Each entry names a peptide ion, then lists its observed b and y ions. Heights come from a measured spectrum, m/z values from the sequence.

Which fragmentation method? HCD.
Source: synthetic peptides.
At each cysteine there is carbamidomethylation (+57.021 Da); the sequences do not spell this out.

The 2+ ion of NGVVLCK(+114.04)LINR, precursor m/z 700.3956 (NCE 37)
172.072 599 b2
175.119 130 y1
271.140 919 b3
289.162 180 y2
370.208 80 b4
402.246 160 y3
459.253 70 y6²⁺
515.330 200 y4
515.795 30 y7²⁺
565.329 10 y8²⁺
757.468 270 y5
917.499 789 y6
1030.583 999 y7
1111.629 10 b9
1129.651 929 y8
1228.719 40 y9
1285.741 10 y10

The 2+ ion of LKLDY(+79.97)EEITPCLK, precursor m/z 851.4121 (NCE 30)
147.113 100 y1
242.186 280 b2
260.197 110 y2
355.270 120 b3
420.228 40 y3
470.297 110 b4
517.280 999 y4
618.328 310 y5
713.327 30 b5
731.412 100 y6
794.870 310 y12²⁺
860.455 110 y7
971.412 170 b7
989.497 130 y8
1084.496 130 b8
1185.544 160 b9
1232.527 130 y9
1347.554 230 y10
1442.627 40 b11
1460.638 390 y11

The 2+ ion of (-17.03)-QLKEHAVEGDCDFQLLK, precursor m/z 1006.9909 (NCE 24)
147.113 160 y1
260.197 290 y2
373.281 310 y3
482.261 220 b4
619.320 240 b5
648.408 360 y5
690.357 440 b6
789.425 539 b7
820.854 569 b14²⁺
830.885 180 y14²⁺
877.396 999 b15²⁺
918.468 500 b8
923.466 380 y7
933.938 749 b16²⁺
1090.516 290 b10
1095.514 400 y9
1224.557 549 y10
1323.625 430 y11
1365.574 360 b12
1394.662 250 y12
1531.721 230 y13

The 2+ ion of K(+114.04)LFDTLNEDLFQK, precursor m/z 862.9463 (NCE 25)
147.113 80 y1
275.171 150 y2
356.229 509 b2
422.240 190 y3
503.298 350 b3
535.324 170 y4
595.788 30 b9²⁺
618.325 180 b4
650.351 110 y5
719.372 110 b5
779.393 80 y6
789.894 30 b12²⁺
832.456 180 b6
893.436 280 y7
946.499 40 b7
1006.520 190 y8
1075.542 60 b8
1107.568 300 y9
1190.569 110 b9
1222.595 470 y10
1303.653 130 b10
1369.663 999 y11
1450.721 100 b11
1482.747 100 y12
1578.780 50 b12